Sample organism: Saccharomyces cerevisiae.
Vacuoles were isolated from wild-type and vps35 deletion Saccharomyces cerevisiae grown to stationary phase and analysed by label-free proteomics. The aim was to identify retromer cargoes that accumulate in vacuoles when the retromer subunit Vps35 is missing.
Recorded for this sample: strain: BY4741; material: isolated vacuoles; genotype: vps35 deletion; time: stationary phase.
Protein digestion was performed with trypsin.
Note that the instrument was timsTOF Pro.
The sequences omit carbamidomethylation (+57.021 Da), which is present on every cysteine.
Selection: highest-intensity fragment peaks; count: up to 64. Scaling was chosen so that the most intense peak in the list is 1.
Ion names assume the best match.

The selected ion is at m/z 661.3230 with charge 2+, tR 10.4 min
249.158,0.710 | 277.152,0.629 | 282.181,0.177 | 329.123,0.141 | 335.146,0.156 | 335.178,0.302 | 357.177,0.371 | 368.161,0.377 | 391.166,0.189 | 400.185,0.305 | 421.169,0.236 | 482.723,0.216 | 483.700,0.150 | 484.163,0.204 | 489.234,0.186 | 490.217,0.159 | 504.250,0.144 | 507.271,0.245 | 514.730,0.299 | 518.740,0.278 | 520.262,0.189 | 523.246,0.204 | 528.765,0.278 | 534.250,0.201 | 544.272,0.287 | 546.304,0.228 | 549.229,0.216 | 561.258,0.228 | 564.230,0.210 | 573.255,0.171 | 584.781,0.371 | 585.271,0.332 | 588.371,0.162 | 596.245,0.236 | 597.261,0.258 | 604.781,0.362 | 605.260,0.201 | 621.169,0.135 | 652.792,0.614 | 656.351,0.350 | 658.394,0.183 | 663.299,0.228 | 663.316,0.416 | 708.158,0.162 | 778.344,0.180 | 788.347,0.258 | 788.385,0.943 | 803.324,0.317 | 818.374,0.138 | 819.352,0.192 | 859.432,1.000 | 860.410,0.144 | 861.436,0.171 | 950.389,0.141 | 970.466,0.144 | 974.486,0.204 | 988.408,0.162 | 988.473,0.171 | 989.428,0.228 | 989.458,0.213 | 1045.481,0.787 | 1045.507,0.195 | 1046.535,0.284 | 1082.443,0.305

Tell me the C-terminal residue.
Arginine [R].

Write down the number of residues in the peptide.
Residues: 11.

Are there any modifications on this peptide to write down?
Negative.

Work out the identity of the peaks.
y6 788.385
y7 +A 859.432
y8 +E 988.473
y9 +G 1045.481
y9++ 523.246
y10++ +Y 604.781
b2 +LY 277.152
b5 +GEA 534.250
y8-H2O 970.466
y9-NH3++ 514.730
a2 249.158
int(QDI) 357.177
int(YGEA) 421.169

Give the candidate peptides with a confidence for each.
  LYGEAQDIQER (confidence 0.99)

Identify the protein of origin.
RNA polymerase I-specific transcription initiation factor RRN11 (RRN11, Q04712), residues 442 to 452.

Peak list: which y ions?
y6, y7, y8, y9 and y10.

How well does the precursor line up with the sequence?
Calculated m/z 661.3228 implies an error of +0.3 ppm.